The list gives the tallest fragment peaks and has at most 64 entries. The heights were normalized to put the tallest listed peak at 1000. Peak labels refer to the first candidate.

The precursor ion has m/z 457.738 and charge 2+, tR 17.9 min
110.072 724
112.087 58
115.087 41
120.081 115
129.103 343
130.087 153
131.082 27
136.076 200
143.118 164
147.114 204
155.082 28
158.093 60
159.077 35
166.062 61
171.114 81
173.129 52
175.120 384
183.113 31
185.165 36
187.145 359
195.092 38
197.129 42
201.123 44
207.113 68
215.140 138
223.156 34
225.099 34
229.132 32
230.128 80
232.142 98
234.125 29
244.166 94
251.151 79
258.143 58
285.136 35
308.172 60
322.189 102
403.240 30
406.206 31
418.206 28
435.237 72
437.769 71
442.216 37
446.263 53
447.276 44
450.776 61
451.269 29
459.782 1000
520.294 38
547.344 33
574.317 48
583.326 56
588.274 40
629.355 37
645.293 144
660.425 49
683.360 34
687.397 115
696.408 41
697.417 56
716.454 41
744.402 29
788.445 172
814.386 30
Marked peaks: y1 175.12; y2 232.14; y6 588.27; y7 645.29; b2 171.11; y1-NH3 158.09; a2 143.12; immonium R-NH3 112.09
Peptide matches: {"GLVGSGPN[+0.9840]GR": "weak"}
Observed mass: 913.461 Da

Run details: Protease: trypsin. Fragmentation | HCD.